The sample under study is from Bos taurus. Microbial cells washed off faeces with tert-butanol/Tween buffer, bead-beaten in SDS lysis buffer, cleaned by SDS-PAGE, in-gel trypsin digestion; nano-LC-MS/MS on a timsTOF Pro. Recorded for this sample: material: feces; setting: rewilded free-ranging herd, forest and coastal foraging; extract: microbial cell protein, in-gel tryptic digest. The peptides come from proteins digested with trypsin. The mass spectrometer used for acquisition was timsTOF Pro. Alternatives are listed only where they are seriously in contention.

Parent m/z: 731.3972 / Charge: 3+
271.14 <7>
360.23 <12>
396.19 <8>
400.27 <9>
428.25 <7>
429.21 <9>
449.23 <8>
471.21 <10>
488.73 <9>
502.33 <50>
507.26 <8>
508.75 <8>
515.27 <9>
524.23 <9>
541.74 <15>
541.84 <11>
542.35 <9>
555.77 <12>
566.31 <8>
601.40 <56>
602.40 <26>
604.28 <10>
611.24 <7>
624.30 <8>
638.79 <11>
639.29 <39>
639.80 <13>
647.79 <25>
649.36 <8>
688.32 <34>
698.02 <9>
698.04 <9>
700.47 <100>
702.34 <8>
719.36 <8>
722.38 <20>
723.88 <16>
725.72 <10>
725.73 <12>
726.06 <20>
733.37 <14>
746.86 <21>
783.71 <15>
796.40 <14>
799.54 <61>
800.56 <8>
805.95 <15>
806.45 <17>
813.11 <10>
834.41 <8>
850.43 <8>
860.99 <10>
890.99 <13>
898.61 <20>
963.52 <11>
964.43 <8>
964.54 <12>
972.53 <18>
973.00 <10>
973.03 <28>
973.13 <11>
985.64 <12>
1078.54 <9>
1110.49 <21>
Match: TFYGLHEDFPSVVVVGLGKK [confident, 99%]
Chemical formula: C104H158N24O28
Precursor mass error: +0.9 ppm
Explained intensity: 55%
Protein's organism: Bos taurus
Neutral mass: 2191.170 Da
Stretches of unproven order: T1-F2, G4-L5, E7-F9, G16-K20
Annotated peaks: 502.33 = y5, 601.40 = y6, 700.47 = y7, 799.54 = y8, 400.27 = y8²⁺, 898.61 = y9, 985.64 = y10, 541.84 = y11²⁺, 805.95 = y15²⁺, 890.99 = y17²⁺, 972.53 = y18²⁺, 719.36 = b6, 1110.49 = b9, 604.28 = b10²⁺, 647.79 = b11²⁺, 746.86 = b13²⁺, 796.40 = b14²⁺, 963.52 = y18-H2O²⁺, 638.79 = b11-H2O²⁺, 688.32 = b12-H2O²⁺, 725.72 = p-NH3³⁺, 806.45 = y15²⁺ M+1, 973.03 = y18²⁺ M+1